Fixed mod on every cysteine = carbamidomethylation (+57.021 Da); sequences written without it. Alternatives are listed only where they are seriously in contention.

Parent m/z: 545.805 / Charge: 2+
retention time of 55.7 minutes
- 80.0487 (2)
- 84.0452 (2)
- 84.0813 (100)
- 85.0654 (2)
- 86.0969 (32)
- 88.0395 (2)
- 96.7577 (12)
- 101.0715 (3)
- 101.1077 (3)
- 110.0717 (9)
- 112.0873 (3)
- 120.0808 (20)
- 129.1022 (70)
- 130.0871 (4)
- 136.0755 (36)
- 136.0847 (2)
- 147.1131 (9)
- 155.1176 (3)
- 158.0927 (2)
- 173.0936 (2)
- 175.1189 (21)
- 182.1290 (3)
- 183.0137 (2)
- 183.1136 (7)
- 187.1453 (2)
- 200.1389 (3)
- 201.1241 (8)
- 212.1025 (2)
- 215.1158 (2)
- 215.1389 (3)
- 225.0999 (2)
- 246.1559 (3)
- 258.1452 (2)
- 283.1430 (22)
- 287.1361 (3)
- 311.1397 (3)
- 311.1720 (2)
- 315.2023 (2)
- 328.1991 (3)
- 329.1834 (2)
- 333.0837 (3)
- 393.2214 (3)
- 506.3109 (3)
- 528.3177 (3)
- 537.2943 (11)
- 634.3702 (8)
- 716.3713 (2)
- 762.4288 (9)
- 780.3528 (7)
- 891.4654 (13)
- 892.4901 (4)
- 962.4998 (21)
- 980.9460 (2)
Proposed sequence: KAEQQLFAR
Confidence: 0.99
Calculated monoisotopic mass: 1089.5931 Da
Intensity explained: 55%
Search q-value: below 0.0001
Measured neutral mass: 1089.595 Da
Identified fragments: 84.0452: imm(E-H2O) | 84.0813: imm(K-NH3) | 86.0969: imm(L/I) | 101.0715: imm(Q) | 101.1077: a1 | 112.0873: imm(R-NH3) | 120.0808: imm(F) | 158.0927: y1-NH3 | 175.1189: y1 | 182.1290: b2-H2O | 183.1136: b2-NH3 | 200.1389: b2 | 246.1559: y2 | 311.1720: b3-H2O | 329.1834: b3 | 393.2214: y3 | 506.3109: y4 | 537.2943: precursor-NH3²⁺ | 634.3702: y5 | 762.4288: y6 | 891.4654: y7 | 962.4998: y8

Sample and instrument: The material is from Trichoplax sp. H2. The sample: material: whole animals. Protease: trypsin. Mass spectrometer: Q Exactive. Fragmentation method: HCD.